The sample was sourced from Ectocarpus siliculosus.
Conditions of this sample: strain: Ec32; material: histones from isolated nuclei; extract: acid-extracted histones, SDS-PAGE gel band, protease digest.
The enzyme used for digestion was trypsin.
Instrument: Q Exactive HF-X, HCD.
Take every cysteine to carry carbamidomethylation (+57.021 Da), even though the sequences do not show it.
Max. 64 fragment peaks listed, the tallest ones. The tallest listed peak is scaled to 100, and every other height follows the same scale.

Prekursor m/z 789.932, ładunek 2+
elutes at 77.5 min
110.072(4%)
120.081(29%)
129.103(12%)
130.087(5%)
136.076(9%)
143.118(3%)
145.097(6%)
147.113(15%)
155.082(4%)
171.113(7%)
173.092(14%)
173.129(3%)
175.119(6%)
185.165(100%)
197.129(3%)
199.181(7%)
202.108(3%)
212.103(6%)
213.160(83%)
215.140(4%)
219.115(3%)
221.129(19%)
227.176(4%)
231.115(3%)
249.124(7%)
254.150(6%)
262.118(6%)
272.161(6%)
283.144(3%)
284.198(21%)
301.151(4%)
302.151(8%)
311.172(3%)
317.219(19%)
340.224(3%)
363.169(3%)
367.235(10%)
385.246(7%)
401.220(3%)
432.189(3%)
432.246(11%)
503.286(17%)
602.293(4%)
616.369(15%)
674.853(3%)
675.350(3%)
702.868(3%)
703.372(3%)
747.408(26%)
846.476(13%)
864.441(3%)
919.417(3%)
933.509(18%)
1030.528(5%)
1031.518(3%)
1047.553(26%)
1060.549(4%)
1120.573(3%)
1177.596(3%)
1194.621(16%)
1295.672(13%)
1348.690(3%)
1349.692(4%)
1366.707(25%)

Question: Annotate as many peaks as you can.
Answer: {"y1 +K": 147.113, "y3 +GL": 317.219, "y4 +D": 432.246, "y5 +A": 503.286, "y6 +L": 616.369, "y7 +M": 747.408, "y8 +V": 846.476, "y9 +S": 933.509, "y10 +N": 1047.553, "y11 +F": 1194.621, "y12 +T": 1295.672, "y13 +A": 1366.707, "b2 +IV": 213.160, "b3 +A": 284.198, "b4 +T": 385.246, "y1-H2O": 129.103, "y1-NH3": 130.087, "y10-NH3": 1030.528, "y11-NH3": 1177.596, "y13-H2O": 1348.690, "y13-NH3": 1349.692, "y13-H2O++": 674.853, "y13-NH3++": 675.350, "b4-H2O": 367.235, "a2": 185.165, "internal VA-CO": 143.118, "internal AT-CO": 145.097, "internal AT-H2O": 155.082, "internal VA": 171.113, "internal AT": 173.092, "internal TF-CO": 221.129, "internal VM": 231.115, "internal TF": 249.124, "internal VAT-H2O": 254.150, "internal FN": 262.118, "internal VAT": 272.161, "internal NSV": 301.151, "internal TFN": 363.169, "internal NSVM": 432.189, "imm(F)": 120.081}

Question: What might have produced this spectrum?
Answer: IVATFNSVMLADGLK (near certain)